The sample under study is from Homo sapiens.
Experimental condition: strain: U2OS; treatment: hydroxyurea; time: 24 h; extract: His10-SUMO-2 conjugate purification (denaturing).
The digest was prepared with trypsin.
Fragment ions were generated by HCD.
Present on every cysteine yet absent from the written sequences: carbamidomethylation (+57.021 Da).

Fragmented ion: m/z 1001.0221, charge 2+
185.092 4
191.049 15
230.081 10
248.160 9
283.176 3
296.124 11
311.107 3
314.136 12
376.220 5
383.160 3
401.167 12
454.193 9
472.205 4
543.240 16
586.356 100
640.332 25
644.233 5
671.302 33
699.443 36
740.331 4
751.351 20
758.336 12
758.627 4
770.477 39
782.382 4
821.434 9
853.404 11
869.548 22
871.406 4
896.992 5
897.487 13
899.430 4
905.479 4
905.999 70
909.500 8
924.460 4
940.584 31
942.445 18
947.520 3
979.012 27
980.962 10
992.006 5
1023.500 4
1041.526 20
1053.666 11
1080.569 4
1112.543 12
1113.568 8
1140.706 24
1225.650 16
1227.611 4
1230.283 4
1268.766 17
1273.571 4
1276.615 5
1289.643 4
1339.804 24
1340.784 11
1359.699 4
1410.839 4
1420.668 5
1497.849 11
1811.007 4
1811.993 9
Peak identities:
248.160 y2
376.220 y3
586.356 y5
699.443 y6
770.477 y7
869.548 y8
940.584 y9
1053.666 y10
1140.706 y11
1268.766 y12
1339.804 y13
1410.839 y14
1497.849 y15
1811.007 y18
905.999 y18²⁺
191.049 b1
896.992 y18-H2O²⁺
897.487 y18-NH3²⁺
644.233 b6-H2O
992.006 precursor-H2O²⁺
185.092 internal PS
296.124 internal PSE-H2O
314.136 internal PSE
401.167 internal PSES
472.205 internal PSESA
543.240 internal PSESAA
Suggested sequence: (carb)-M(ox)PSESAAQSLAVALPLQTK
ID confidence: 99%
Modifications: carbamylation on the N-terminus and oxidation on M1
Chemical formula: C85H145N23O30S
Error: +2.4 ppm
Intensity explained: 59%
Bonds covered: 14 of 18
Protein match: Pleiotropic regulator 1 (PLRG1, O43660)
Location: 117-135
Organism: Homo sapiens